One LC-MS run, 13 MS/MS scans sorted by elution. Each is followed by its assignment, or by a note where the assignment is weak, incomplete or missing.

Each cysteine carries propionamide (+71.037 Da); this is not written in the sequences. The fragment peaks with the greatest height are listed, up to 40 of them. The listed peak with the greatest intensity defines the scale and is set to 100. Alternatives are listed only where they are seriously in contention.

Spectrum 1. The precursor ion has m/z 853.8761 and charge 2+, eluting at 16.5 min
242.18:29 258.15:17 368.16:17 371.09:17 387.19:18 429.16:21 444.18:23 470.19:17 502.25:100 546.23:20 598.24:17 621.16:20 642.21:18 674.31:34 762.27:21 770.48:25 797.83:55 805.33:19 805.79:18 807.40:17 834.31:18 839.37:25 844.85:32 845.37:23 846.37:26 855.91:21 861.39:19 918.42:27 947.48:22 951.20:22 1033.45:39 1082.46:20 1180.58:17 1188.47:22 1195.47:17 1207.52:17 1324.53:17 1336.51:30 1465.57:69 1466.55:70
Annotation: 502.25: y4; 918.42: y8; 1033.45: y9 +D; 1336.51: y11 +CE; 1465.57: y12 +E; 674.31: b5; 258.15: y2-H2O; 387.19: y3-H2O; 1188.47: b10-NH3; 845.37: p-NH3++
Best candidate: LKECEDASEEPEEK
Est. probability: 90%
Next best: none
Modifications: only the fixed ones
Measured neutral mass: 1705.738 Da

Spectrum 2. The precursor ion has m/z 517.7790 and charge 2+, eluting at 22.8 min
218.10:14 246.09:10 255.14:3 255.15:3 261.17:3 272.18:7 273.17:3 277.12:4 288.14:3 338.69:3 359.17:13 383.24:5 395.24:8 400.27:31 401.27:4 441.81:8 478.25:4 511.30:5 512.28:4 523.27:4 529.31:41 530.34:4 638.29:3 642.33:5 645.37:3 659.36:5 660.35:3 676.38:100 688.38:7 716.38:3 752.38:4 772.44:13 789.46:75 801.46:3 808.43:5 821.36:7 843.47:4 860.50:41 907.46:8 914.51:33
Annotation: 272.18: y2 +PR; 400.27: y3 +K; 529.31: y4 +E; 676.38: y5 +F; 338.69: y5++; 789.46: y6 +L; 395.24: y6++; 860.50: y7 +A; 246.09: b2 +CA; 359.17: b3 +L; 255.15: y2-NH3; 383.24: y3-NH3; 511.30: y4-H2O; 512.28: y4-NH3; 659.36: y5-NH3; 772.44: y6-NH3; 843.47: y7-NH3; 218.10: a2; 277.12: internal FE
Best candidate: CALFEKPR
Est. probability: 99%
Next best: none
Modifications: only the fixed ones
Measured neutral mass: 1033.543 Da

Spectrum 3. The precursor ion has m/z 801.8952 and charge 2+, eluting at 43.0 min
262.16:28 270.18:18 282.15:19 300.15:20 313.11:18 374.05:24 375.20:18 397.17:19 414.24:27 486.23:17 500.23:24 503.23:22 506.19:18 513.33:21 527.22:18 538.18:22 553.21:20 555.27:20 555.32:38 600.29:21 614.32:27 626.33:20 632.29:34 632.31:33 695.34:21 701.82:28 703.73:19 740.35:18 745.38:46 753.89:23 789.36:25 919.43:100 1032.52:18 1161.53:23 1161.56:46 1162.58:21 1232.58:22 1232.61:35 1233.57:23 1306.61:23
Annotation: 375.20: y3 +NNK; 632.29: y5 +EQ; 745.38: y6 +L; 919.43: y7 +C; 1032.52: y8 +L; 1161.56: y9 +E; 1232.58: y10 +A; 300.15: b3 +AVE; 486.23: y4-NH3; 282.15: b3-H2O
Best candidate: AVEAAELCLEQNNK
Est. probability: 99%
Next best: none
Modifications: only the fixed ones
Measured neutral mass: 1601.776 Da

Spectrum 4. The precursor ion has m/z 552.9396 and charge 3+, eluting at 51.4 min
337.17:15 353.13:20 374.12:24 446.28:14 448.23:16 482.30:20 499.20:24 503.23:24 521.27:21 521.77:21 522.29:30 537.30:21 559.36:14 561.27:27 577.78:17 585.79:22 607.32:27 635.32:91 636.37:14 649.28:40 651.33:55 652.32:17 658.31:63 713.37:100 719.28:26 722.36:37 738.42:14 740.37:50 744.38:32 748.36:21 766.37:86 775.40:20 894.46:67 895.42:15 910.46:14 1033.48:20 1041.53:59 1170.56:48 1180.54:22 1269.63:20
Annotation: 522.29: y4; 651.33: y5 +E; 766.37: y6 +D; 894.46: y7 +K; 1041.53: y8 +F; 521.27: y8++; 1170.56: y9 +E; 585.79: y9++; 1269.63: y10 +V; 635.32: y10++; 713.37: y12++ +GV; 748.36: y6-H2O; 374.12: internal DEE
Best candidate: GCGVVEFKDEEFVK
Est. probability: 99%
Next best: none
Modifications: only the fixed ones
Measured neutral mass: 1655.797 Da

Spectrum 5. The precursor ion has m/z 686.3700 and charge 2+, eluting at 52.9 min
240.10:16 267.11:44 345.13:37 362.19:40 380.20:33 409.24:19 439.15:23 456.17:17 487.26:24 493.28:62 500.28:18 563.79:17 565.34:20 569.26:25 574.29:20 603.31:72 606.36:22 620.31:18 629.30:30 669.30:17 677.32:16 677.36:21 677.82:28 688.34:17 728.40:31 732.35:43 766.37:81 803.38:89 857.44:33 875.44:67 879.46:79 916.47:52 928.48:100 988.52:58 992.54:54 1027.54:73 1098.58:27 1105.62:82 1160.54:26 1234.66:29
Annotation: 603.31: y5; 766.37: y6 +Y; 879.46: y7 +I; 992.54: y8 +L; 1105.62: y9 +L; 1234.66: y10 +E; 267.11: b2 +HE; 380.20: b3 +L; 493.28: b4 +L; 606.36: b5 +I; 563.79: b9++; 362.19: b3-H2O; 677.36: p-H2O++
Best candidate: HELLIYEEVAR
Est. probability: 99%
Next best: none
Modifications: none
Measured neutral mass: 1370.725 Da

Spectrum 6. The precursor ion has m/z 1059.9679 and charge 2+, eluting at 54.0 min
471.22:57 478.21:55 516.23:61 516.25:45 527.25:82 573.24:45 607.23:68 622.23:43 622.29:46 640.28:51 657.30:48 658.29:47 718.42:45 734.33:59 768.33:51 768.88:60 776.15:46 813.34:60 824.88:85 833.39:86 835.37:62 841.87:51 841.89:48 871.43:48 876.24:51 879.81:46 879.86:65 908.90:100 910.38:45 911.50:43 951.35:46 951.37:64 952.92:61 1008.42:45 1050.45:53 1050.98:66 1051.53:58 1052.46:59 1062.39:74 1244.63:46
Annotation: 734.33: y6; 835.37: y7 +T; 908.90: y15++; 471.22: b5; 657.30: b6 +W; 640.28: b6-NH3; 1050.98: p-H2O++
Best candidate: TNSPAWHDEFVTDVCNGR
Est. probability: 90%
Next best: none
Modifications: only the fixed ones
Measured neutral mass: 2117.921 Da

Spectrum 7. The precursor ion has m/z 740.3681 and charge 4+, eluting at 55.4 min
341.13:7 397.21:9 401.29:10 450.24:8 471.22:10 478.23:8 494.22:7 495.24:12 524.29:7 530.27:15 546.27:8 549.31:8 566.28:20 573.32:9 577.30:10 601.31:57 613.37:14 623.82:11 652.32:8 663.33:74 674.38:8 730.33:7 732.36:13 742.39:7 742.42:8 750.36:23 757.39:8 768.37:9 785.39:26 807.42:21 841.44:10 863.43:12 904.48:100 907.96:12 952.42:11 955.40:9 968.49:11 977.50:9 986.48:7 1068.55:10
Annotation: 495.24: y5; 566.28: y6 +A; 663.33: y7 +P; 750.36: y8 +S; 952.42: y10 +DS; 530.27: b4; 601.31: b5 +A; 785.39: b7 +PS; 863.43: b16++; 968.49: b18++ +PI; 768.37: b7-NH3; 757.39: a7; 397.21: internal PIAD
Best candidate: RFPEAPSCSVSISHVGPIADSSPASSSSK
Est. probability: 90%
Next best: none
Modifications: only the fixed ones
Measured neutral mass: 2957.443 Da

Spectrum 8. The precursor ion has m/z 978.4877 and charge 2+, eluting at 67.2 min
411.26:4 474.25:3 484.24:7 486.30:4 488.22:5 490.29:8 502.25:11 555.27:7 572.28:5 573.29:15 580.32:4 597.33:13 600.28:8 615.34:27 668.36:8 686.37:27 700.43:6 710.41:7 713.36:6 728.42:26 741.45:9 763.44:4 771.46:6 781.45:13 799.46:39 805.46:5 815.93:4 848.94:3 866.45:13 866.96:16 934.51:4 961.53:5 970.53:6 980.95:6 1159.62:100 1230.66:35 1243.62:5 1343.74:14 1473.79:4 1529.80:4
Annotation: 741.45: y7; 1243.62: y12; 600.28: b5; 713.36: b6 +I; 572.28: a5
Best candidate: WGQEVISGNEDPEGVVLK
Est. probability: 60%
Next best: none
Measured neutral mass: 1954.961 Da

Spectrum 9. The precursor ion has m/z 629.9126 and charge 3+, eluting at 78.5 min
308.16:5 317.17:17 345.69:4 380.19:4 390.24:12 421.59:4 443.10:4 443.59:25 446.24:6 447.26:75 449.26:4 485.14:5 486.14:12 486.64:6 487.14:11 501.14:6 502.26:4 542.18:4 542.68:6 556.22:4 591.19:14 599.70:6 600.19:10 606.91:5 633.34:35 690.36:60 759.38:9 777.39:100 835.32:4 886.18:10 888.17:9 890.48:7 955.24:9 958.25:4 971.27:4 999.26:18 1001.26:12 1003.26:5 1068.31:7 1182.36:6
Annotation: 690.36: y6; 777.39: y7 +S; 759.38: y7-H2O; 380.19: y7-H2O++
Best candidate: MDGSM(+15.99)PSEMESSRNDAK
Est. probability: 25%
Next best: MDGSMPSEM(+15.99)ESSRNDAK (prob. 20%); M(+15.99)DGSMPSEMESSRNDAK (prob. 15%)
Same sequence; the site is what is uncertain.
Measured neutral mass: 1886.716 Da

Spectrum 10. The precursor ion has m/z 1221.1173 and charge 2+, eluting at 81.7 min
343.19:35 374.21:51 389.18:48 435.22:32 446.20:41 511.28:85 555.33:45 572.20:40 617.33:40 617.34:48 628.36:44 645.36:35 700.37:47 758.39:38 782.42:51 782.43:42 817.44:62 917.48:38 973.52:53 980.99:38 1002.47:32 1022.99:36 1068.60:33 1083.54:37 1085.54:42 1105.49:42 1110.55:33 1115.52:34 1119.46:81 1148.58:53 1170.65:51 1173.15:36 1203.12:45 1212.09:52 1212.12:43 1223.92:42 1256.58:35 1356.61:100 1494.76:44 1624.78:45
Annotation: 917.48: y7; 1624.78: y13; 1085.54: y18++; 645.36: b6; 817.44: b8 +AT; 973.52: b10 +GV; 1068.60: b11-H2O; 1212.12: p-H2O++
Best candidate: ATVPIYATGVLTCYIQEEDRK
Est. probability: 90%
Next best: none
Modifications: only the fixed ones
Measured neutral mass: 2440.220 Da

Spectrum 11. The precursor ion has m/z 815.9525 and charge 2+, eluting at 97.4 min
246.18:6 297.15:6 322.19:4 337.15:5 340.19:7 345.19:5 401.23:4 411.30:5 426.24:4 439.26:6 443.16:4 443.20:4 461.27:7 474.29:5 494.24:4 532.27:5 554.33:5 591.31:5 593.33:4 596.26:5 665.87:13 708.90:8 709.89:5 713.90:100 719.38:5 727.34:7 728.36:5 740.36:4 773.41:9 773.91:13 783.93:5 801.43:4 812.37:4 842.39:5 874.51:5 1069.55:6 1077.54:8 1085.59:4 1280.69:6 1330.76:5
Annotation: 246.18: y2 +VK; 474.29: y4 +DL; 874.51: y7 +CLL; 713.90: y13++
Best candidate: GFPPSASLCLLDLVK
Est. probability: 90%
Next best: none
Modifications: only the fixed ones
Measured neutral mass: 1629.890 Da

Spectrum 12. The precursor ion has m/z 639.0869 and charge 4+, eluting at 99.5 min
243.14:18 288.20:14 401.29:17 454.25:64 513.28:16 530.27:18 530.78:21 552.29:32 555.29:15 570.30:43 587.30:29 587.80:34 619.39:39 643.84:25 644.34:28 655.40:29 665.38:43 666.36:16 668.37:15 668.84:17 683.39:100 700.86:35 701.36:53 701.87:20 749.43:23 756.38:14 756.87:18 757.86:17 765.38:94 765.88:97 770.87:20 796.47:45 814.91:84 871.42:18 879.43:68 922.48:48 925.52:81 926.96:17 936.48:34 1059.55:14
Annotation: 288.20: y2 +LR; 401.29: y3 +L; 619.39: y5 +FA; 922.48: y7 +CE; 1059.55: y8 +H; 530.27: y8++; 587.30: y9++ +N; 643.84: y10++ +L; 700.86: y11++ +N; 765.38: y12++ +E; 814.91: y13++ +V; 879.43: y14++ +E; 513.28: b4; 570.30: b5 +G; 683.39: b6 +I; 796.47: b7 +I; 925.52: b8 +E; 756.38: y12-H2O++; 756.87: y12-NH3++; 926.96: y15-H2O++; 552.29: b5-H2O; 665.38: b6-H2O; 666.36: b6-NH3; 454.25: internal PWGI; 587.80: y9++ iso1; 644.34: y10++ iso1; 701.36: y11++ iso1; 765.88: y12++ iso1
Best candidate: KTPWGIIEVENLNHCEFALLR
Est. probability: 99%
Next best: none
Modifications: only the fixed ones
Measured neutral mass: 2552.318 Da

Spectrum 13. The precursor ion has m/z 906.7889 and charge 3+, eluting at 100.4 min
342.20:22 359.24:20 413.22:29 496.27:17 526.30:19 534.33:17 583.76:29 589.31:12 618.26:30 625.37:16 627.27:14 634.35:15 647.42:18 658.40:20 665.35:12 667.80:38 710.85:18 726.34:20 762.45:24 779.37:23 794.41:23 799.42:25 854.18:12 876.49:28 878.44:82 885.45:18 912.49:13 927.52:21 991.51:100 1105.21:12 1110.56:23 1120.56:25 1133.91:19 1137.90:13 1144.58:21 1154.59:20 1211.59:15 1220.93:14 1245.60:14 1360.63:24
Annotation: 413.22: y3 +HEK; 526.30: y4 +L; 625.37: y5 +V; 799.42: y6 +C; 912.49: y7 +L; 1154.59: y9 +NQ; 634.35: y10++ +L; 583.76: b9++; 627.27: b10++ +S; 726.34: b12++ +VV; 618.26: b10-H2O++; 667.80: b11-H2O++; 1144.58: b19-H2O++
Best candidate: RM(+15.99)PCAEDYLSVVLNQLCVLHEK
Est. probability: 90%
Next best: none
Modifications: oxidation on M2
Measured neutral mass: 2717.345 Da

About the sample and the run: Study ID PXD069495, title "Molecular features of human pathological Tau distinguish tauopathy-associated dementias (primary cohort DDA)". This one is from Homo sapiens. Sample conditions: material: cerebral cortex; clinical group: chronic traumatic encephalopathy; extract: sarkosyl-insoluble fraction. Cleavage enzyme: trypsin. Acquisition was done on timsTOF Pro.